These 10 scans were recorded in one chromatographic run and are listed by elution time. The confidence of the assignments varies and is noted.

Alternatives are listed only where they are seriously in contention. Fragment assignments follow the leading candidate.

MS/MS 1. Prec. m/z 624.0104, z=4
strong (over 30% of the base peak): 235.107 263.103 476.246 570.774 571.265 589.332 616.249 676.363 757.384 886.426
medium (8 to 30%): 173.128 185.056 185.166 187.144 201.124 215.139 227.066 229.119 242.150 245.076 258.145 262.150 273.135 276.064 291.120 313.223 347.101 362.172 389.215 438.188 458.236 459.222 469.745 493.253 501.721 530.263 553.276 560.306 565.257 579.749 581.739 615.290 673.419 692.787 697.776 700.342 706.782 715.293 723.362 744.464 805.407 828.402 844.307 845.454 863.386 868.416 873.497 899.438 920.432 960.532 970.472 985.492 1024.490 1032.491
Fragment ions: 389.22 [y3 +NQK], 476.25 [y4 +S], 589.33 [y5 +L], 676.36 [y6 +S], 805.41 [y7 +E], 920.43 [y8 +D], 438.19 [b3 +NWH], 501.72 [b8^2+], 581.74 [b9^2+ +C(cam)], 706.78 [b11^2+ +SY], 844.31 [b13^2+ +C(cam)D], 258.15 [y2-NH3], 458.24 [y4-H2O], 459.22 [y4-NH3], 616.25 [b10-H2O^2+], 697.78 [b11-H2O^2+], 273.14 [a2], 565.26 [internal PGHLC(cam)]
Candidates, best first: {"NWHPGHLC(cam)C(cam)SYC(cam)DESLSNQK picked at isotope +1": 0.99}
Matched intensity: 32%; Bonds covered: 10 of 19

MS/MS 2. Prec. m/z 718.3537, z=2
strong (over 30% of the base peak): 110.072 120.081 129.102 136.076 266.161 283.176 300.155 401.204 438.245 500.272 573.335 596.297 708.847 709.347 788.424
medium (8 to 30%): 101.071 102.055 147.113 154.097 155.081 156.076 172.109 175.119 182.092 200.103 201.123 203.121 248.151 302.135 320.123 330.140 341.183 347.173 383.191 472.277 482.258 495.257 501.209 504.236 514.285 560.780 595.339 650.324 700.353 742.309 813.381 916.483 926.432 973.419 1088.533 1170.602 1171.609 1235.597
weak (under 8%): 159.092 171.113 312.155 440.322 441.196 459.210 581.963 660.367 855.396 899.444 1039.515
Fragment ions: 175.12 [y1 +R], 573.34 [y5], 660.37 [y6 +S], 788.42 [y8 +AG], 916.48 [y9 +Q], 1088.53 [y11 +GD], 1235.60 [y12 +F], 200.10 [b2 +QA], 347.17 [b3 +F], 182.09 [b2-H2O], 501.21 [b5-H2O], 101.07 [a1], 172.11 [a2], 708.85 [p-H2O^2+], 320.12 [internal FGD], 120.08 [imm(F)], 709.35 [p-H2O^2+ iso1]
Candidates, best first: {"QAFGDQAGSPSLTR picked at isotope +1": 0.99}
Matched intensity: 30%; Bonds covered: 7 of 13

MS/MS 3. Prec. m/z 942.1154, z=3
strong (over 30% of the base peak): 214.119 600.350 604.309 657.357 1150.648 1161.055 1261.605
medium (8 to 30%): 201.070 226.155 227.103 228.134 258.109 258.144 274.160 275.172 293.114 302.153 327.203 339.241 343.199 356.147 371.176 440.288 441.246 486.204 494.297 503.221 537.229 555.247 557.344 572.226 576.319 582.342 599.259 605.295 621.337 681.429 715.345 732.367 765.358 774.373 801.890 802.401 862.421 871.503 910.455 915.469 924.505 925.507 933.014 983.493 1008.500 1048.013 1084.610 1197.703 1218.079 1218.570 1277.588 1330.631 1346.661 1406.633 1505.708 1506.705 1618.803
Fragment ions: 862.42 [y7], 1277.59 [y11], 1406.63 [y12 +E], 1505.71 [y13 +V], 1618.80 [y14 +L], 983.49 [y17^2+ +FSL], 1048.01 [y18^2+ +E], 1161.06 [y20^2+ +PE], 1218.08 [y21^2+ +N], 1261.61 [y22^2+ +S], 1346.66 [y24^2+ +GI], 302.15 [b3 +MGI], 503.22 [b5 +SN], 258.14 [y2-H2O], 371.18 [b4-H2O], 486.20 [b5-NH3], 1330.63 [b24-NH3^2+], 274.16 [a3], 356.15 [internal PEE], 1218.57 [y21^2+ iso1], 1506.71 [y13 iso1]
Candidates, best first: {"MGISNPEEFSLLVEGKDDEKEEAEK picked at isotope +1": 0.90}
Matched intensity: 30%; Bonds covered: 11 of 24; Protein: Talin (NEMVEDRAFT_v1g159935, A7RL15); Species: Nematostella vectensis

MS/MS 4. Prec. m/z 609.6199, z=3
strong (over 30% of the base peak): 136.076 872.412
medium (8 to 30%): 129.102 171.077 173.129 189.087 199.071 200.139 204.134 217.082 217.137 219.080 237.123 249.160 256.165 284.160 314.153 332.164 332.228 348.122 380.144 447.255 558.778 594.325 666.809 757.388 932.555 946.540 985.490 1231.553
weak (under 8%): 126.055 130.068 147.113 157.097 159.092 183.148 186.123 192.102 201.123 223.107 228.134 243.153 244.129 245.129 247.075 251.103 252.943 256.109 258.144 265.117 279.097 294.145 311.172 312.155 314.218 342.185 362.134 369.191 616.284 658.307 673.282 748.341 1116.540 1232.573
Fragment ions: 147.11 [y1 +K], 204.13 [y2 +G], 332.23 [y3 +K], 447.26 [y4 +D], 594.33 [y5 +F], 757.39 [y6 +Y], 872.41 [y7 +D], 985.49 [y8 +I], 1116.54 [y9 +M], 558.78 [y9^2+], 1231.55 [y10 +D], 616.28 [y10^2+], 666.81 [y11^2+ +T], 748.34 [y12^2+ +Y], 217.08 [b2 +ES], 129.10 [y1-H2O], 186.12 [y2-H2O], 314.22 [y3-H2O], 199.07 [b2-H2O], 312.16 [b3-H2O], 189.09 [a2], 173.13 [internal SL-CO], 201.12 [internal SL], 217.14 [internal MI-CO], 219.08 [internal DM-CO], 237.12 [internal YT-CO], 244.13 [internal DK], 245.13 [internal MI], 247.08 [internal DM], 251.10 [internal DY-CO], 265.12 [internal YT], 279.10 [internal DY], 348.12 [internal TDM], 362.13 [internal YTD-H2O], 380.14 [internal YTD], 136.08 [imm(Y)]
Candidates, best first: {"ESLYTDMIDYFDKGK picked at isotope +2": 0.99}
Matched intensity: 70%; Bonds covered: 13 of 14; Protein: Dedicator of cytokinesis 1 (NEMVEDRAFT_v1g159083, A7RIE1); Species: Nematostella vectensis

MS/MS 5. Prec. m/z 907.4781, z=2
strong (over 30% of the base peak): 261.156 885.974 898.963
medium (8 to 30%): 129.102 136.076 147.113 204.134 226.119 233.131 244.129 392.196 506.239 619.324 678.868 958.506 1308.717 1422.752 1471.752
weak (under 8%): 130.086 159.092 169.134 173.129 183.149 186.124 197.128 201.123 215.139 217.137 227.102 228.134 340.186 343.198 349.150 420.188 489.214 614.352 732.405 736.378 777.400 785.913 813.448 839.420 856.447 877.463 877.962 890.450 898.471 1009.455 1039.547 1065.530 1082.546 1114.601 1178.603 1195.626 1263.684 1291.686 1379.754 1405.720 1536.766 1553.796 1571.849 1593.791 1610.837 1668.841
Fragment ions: 147.11 [y1 +K], 204.13 [y2 +G], 261.16 [y3 +G], 392.20 [y4 +M], 506.24 [y5 +N], 619.32 [y6 +I], 732.41 [y7 +I], 958.51 [y9 +PE], 1114.60 [y10 +R], 614.35 [y11^2+ +L], 678.87 [y12^2+ +E], 1471.75 [y13 +D], 736.38 [y13^2+], 785.91 [y14^2+ +V], 244.13 [b2 +(carb)-SL], 343.20 [b3 +V], 856.45 [b7], 1082.55 [b9 +PE], 1195.63 [b10 +I], 1308.72 [b11 +I], 1422.75 [b12 +N], 1553.80 [b13 +M], 777.40 [b13^2+], 1610.84 [b14 +G], 129.10 [y1-H2O], 130.09 [y1-NH3], 186.12 [y2-H2O], 489.21 [y5-NH3], 226.12 [b2-H2O], 839.42 [b7-NH3], 1065.53 [b9-NH3], 1178.60 [b10-NH3], 1291.69 [b11-NH3], 1405.72 [b12-NH3], 1536.77 [b13-NH3], 1593.79 [b14-NH3], 898.47 [p-H2O^2+], 898.96 [p-NH3^2+], 227.10 [internal PE], 228.13 [internal IN], 340.19 [internal PEI]
Candidates, best first: {"(carb)-SLVDELRPEIINMGGK": 0.80}

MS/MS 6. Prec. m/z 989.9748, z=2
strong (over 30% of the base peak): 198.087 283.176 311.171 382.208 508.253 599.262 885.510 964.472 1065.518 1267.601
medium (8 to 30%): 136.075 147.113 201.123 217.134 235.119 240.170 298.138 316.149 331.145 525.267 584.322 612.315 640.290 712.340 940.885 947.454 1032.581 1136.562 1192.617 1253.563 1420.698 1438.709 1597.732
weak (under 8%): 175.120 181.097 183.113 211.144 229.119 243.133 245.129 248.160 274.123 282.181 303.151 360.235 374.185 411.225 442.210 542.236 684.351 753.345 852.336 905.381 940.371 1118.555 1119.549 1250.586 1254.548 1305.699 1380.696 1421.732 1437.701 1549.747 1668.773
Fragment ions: 147.11 [y1 +K], 248.16 [y2 +T], 411.23 [y3 +Y], 525.27 [y4 +N], 640.29 [y5 +D], 964.47 [y8 +PNL], 1065.52 [y9 +T], 1136.56 [y10 +A], 1267.60 [y11 +M], 1380.70 [y12 +I], 1437.70 [y13 +G], 1597.73 [y14 +C(cam)], 1668.77 [y15 +A], 198.09 [b2 +(carb)-GP], 311.17 [b3 +I], 382.21 [b4 +A], 542.24 [b5 +C(cam)], 599.26 [b6 +G], 712.34 [b7 +I], 947.45 [y8-NH3], 1118.56 [y10-H2O], 1250.59 [y11-NH3], 283.18 [a3], 684.35 [a7], 201.12 [internal LD-CO], 211.14 [internal PI], 229.12 [internal LD], 282.18 [internal PIA], 331.15 [internal C(cam)GI], 442.21 [internal PIAC(cam)], 612.32 [internal PIAC(cam)GI], 136.08 [imm(Y)], 1119.55 [y10-H2O iso1]
Candidates, best first: {"(carb)-GPIAC(cam)GIMATPNLDNYTK": 0.90}
Matched intensity: 66%; Bonds covered: 14 of 17; Protein: cathepsin X (NEMVEDRAFT_v1g117697, A7SGN5); Species: Nematostella vectensis

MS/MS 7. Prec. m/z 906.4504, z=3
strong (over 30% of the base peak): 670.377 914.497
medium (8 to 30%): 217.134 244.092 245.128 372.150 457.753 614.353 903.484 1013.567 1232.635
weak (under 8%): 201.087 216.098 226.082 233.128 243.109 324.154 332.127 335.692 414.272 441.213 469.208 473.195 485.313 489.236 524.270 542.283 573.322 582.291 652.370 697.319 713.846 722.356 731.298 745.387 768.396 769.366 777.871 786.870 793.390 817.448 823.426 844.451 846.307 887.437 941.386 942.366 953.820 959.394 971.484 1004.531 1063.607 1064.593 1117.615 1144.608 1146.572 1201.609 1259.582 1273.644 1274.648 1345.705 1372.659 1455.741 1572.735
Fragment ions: 573.32 [y5], 670.38 [y6 +P], 335.69 [y6^2+], 817.45 [y7 +F], 914.50 [y8 +P], 457.75 [y8^2+], 1013.57 [y9 +V], 1144.61 [y10 +M], 1273.64 [y11 +E], 244.09 [b2 +NE], 372.15 [b3 +Q], 473.20 [b4 +T], 731.30 [b6 +EE], 846.31 [b7 +D], 959.39 [b8 +I], 1259.58 [b11 +KTA], 1372.66 [b12 +L], 722.36 [b13^2+ +A], 1572.74 [b14 +E], 786.87 [b14^2+], 652.37 [y6-H2O], 226.08 [b2-H2O], 941.39 [b8-H2O], 942.37 [b8-NH3], 713.85 [b13-NH3^2+], 777.87 [b14-H2O^2+], 216.10 [a2], 201.09 [internal AE], 217.13 [internal PF-CO], 245.13 [internal PF], 324.15 [internal PPE], 332.13 [internal AEM], 414.27 [internal IKTA], 524.27 [internal PPESI], 1274.65 [y11 iso1]
Candidates, best first: {"NEQTEEDIKTALAEMVPFPPESIK picked at isotope +1": 0.99}
Matched intensity: 69%; Bonds covered: 15 of 23; Protein: RRM domain-containing protein (NEMVEDRAFT_v1g101837, A7S2H6); Species: Nematostella vectensis

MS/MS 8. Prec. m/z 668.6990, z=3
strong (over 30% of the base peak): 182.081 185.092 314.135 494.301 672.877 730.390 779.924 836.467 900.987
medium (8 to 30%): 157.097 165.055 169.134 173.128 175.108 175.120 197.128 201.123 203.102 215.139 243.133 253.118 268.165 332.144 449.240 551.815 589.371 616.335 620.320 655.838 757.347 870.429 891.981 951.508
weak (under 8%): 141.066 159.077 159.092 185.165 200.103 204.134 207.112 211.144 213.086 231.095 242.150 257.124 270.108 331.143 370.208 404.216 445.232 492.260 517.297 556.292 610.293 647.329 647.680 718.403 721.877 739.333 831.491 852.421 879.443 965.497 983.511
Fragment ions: 175.12 [y1 +R], 589.37 [y5], 718.40 [y6 +E], 831.49 [y7 +L], 494.30 [y8^2+ +R], 551.82 [y9^2+ +D], 616.34 [y10^2+ +E], 672.88 [y11^2+ +I], 730.39 [y12^2+ +D], 779.92 [y13^2+ +V], 836.47 [y14^2+ +I], 900.99 [y15^2+ +E], 951.51 [y16^2+ +T], 203.10 [b2 +TT], 332.14 [b3 +E], 445.23 [b4 +I], 721.88 [y12-NH3^2+], 891.98 [y15-H2O^2+], 185.09 [b2-H2O], 314.14 [b3-H2O], 175.11 [a2], 173.13 [internal SL-CO], 197.13 [internal IT-H2O], 201.12 [internal SL], 213.09 [internal TE-H2O], 215.14 [internal IT], 231.10 [internal TE], 243.13 [internal EI]
Candidates, best first: {"TTEIVDIEDRLESLITR picked at isotope +1": 0.90}
Matched intensity: 68%; Bonds covered: 13 of 16; Protein: Nuclear cap-binding protein subunit 1 (NEMVEDRAFT_v1g193215, A7ST09); Species: Nematostella vectensis

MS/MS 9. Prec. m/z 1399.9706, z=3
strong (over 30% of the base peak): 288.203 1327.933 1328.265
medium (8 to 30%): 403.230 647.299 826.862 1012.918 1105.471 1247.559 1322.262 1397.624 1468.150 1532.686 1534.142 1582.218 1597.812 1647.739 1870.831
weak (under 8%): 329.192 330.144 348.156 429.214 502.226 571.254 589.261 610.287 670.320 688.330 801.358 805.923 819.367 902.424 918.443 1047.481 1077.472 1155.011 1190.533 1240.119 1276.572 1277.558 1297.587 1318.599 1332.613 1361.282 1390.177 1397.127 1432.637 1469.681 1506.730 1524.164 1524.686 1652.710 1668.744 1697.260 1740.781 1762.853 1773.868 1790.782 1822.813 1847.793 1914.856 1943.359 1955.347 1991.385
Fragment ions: 288.20 [y2 +LR], 403.23 [y3 +D], 647.30 [y5 +ED], 610.29 [y10^2+], 1652.71 [y13 +C(cam)C(cam)L], 826.86 [y13^2+], 1012.92 [y16^2+ +PC(cam)D], 1105.47 [y18^2+ +GK], 1155.01 [y19^2+ +V], 1190.53 [y20^2+ +A], 1247.56 [y21^2+ +N], 1397.13 [y24^2+ +EAV], 1468.15 [y26^2+ +AA], 1582.22 [y28^2+ +VE], 1647.74 [y29^2+ +M], 1697.26 [y30^2+ +V], 1740.78 [y31^2+ +S], 1870.83 [y33^2+ +PY], 1991.39 [y36^2+ +PGS], 1327.93 [y36^3+], 902.42 [b9], 1332.61 [b13], 1532.69 [b15 +AE], 1432.64 [b27^2+], 1047.48 [y8-H2O], 1524.16 [y27-NH3^2+], 330.14 [internal SPY-H2O], 348.16 [internal SPY], 502.23 [internal PGSPY], 589.26 [internal PGSPYS], 1328.27 [y36^3+ iso1], 1397.62 [y24^2+ iso1]
Candidates, best first: {"DVPGSPYSVMVEAAEAVNAVGKPC(cam)DC(cam)C(cam)LPGRFDEDDLR picked at isotope +2": 0.99}
Matched intensity: 73%; Bonds covered: 21 of 37; Protein: Calponin-homology (CH) domain-containing protein (NEMVEDRAFT_v1g239614, A7RNL3); Species: Nematostella vectensis

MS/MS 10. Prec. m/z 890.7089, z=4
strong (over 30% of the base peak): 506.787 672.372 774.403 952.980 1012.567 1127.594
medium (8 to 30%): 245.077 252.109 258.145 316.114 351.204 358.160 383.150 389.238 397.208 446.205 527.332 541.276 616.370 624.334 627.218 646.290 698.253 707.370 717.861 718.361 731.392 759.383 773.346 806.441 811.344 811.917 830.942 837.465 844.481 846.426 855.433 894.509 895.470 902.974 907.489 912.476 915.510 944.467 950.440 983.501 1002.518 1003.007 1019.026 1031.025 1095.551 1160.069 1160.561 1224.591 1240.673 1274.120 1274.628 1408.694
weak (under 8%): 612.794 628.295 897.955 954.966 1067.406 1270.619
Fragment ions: 389.24 [y3 +LEK], 616.37 [y5 +NI], 731.39 [y6 +D], 844.48 [y7 +L], 915.51 [y8 +A], 1012.57 [y9 +P], 506.79 [y9^2+], 1127.59 [y10 +D], 1240.67 [y11 +L], 252.11 [b2 +NH], 383.15 [b3 +M], 627.22 [b5 +ED], 698.25 [b6 +A], 811.34 [b7 +L], 1224.59 [b11], 612.79 [b11^2+], 717.86 [b13^2+ +PL], 774.40 [b14^2+ +I], 830.94 [b15^2+ +I], 895.47 [b16^2+ +E], 952.98 [b17^2+ +D], 1002.52 [b18^2+ +V], 1031.03 [b19^2+ +G], 1095.55 [b20^2+ +E], 1160.07 [b21^2+ +E], 1274.12 [b23^2+ +LD], 258.15 [y2-H2O], 944.47 [b17-NH3^2+], 245.08 [internal ED], 316.11 [internal EDA], 358.16 [internal IED], 397.21 [internal LDPA], 624.33 [internal PALDNI], 718.36 [b13^2+ iso1], 1160.56 [b21^2+ iso1], 1274.63 [b23^2+ iso1]
Candidates, best first: {"NHMEDALSLGRPLIIEDVGEELDPALDNILEK picked at isotope +1": 0.99}
Matched intensity: 65%; Bonds covered: 22 of 31; Protein: Dynein heavy chain 5, axonemal (NEMVEDRAFT_v1g165696, A7S2L5); Species: Nematostella vectensis

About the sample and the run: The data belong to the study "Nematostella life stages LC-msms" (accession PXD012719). Taxonomy: Nematostella vectensis. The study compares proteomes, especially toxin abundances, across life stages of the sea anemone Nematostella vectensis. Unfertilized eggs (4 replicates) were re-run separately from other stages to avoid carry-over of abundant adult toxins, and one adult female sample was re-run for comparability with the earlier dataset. Digested with trypsin. These are HCD spectra acquired on Q Exactive.